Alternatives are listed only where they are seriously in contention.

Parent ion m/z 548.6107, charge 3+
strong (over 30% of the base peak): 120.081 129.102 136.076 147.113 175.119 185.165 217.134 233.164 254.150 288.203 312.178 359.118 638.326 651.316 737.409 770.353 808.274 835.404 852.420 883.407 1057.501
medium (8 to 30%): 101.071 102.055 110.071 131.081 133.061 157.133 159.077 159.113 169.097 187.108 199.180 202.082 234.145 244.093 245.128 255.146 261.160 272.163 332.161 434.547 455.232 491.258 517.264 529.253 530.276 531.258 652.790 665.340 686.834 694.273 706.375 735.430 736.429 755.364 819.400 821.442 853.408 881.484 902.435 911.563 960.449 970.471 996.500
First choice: GTLAPFSSIGNTADHR (confidence 99%)
Modified residues: none
Molecular formula: C70H110N22O24
Monoisotopic mass: 1642.8063 Da
Error: +2.4 ppm
Explained intensity: 32%
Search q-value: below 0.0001
Measured neutral mass: 1642.810 Da
Stretches of unproven order: G1-T2, P5-F6, S8-I9, G10-D14
Fragment matches:
| m/z | ion |
|---|---|
| 110.071 | imm(H) |
| 120.081 | imm(F) |
| 131.081 | a2 |
| 159.077 | b2 |
| 175.119 | y1 |
| 254.150 | b3-H2O |
| 272.163 | b3 |
| 312.178 | y2 |
| 332.161 | PFS internal |
| 529.253 | y10^2 |
| 651.316 | y12^2 |
| 686.834 | y13^2 |
| 770.353 | y7 |
| 970.471 | y9 |
| 1057.501 | y10 |

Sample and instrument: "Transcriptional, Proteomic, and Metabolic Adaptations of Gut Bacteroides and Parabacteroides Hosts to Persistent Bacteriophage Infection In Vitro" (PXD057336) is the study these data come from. Proteolysis was carried out with trypsin. Recorded with HCD fragmentation (instrument: Orbitrap Exploris 480).